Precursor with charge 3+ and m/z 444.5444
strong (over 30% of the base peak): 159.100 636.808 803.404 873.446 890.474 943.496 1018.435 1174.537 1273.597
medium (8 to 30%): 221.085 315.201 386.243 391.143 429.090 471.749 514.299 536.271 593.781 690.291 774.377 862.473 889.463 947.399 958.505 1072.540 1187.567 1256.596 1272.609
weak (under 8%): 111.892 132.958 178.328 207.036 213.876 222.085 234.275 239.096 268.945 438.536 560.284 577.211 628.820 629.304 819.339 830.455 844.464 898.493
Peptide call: EDEDALEQARR
Assignment confidence: very strong
Alternatives: -
Molecular formula: C52H86N18O23 | Calculated monoisotopic mass: 1330.6113 Da | Share of listed intensity explained: 42% | Cleavages seen: 9 of 10 | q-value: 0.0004 | Organism: Homo sapiens
Labelled peaks: 958.505 = y8 | 159.100 = z1 | 315.201 = z2 | 386.243 = z3 | 514.299 = z4 | 471.749 = z8++ | 536.271 = z9++ | 593.781 = z10++ | 391.143 = c3 | 577.211 = c5 | 690.291 = c6 | 819.339 = c7 | 947.399 = c8 | 1018.435 = c9 | 1174.537 = c10 | 943.496 = z8+H | 1072.540 = z9+H | 1187.567 = z10+H

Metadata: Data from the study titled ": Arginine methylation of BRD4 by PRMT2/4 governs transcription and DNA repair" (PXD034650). Biological source: Homo sapiens. Sample conditions: strain: HEK293T; material: Myc-BRD4 immunoprecipitate gel band; genotype: overexpression of Myc-BRD4. The proteins were cleaved with trypsin. Instrument: Orbitrap Fusion Lumos; fragmentation: ETD.